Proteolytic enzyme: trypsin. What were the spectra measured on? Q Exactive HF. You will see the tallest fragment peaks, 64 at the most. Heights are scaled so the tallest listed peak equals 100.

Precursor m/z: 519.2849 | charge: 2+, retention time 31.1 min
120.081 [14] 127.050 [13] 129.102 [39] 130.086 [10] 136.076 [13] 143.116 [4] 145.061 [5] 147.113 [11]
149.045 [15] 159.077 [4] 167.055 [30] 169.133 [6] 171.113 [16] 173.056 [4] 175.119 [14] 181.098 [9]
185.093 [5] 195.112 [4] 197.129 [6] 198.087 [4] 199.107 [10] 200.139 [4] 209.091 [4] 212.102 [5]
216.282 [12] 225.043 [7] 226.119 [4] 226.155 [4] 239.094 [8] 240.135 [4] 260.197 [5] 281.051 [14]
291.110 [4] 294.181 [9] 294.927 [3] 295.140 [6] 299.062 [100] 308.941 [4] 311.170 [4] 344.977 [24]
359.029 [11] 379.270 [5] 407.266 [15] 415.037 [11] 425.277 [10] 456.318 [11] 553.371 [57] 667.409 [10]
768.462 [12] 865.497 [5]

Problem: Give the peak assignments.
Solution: 147.113 (y1 +K); 260.197 (y2 +L); 456.318 (y4 +PV); 553.371 (y5 +P); 667.409 (y6 +N); 768.462 (y7 +T); 173.056 (b2 +GD); 129.102 (y1-H2O); 130.086 (y1-NH3); 145.061 (a2); 294.181 (int PPV); 407.266 (int PPVL)

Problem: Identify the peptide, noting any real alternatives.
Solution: GDPTNPPVLK
Conf.: confident
Other candidates: none found

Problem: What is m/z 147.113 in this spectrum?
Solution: m/z: 147.113 | Ion: y1 | Description: the last residue (K), charge 1+

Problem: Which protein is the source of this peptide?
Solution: Rhamnogalacturonase A/B/Epimerase-like pectate lyase domain-containing protein (An02g13180, A0AAJ6QJY3, Aspergillus niger), residues 319 to 328; number of other genes with the same peptide: 9.

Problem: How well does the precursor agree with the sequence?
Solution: Error in ppm: -0.1 (calculated m/z 519.2849).

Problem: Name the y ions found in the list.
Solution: y1, y2, y4, y5, y6 and y7.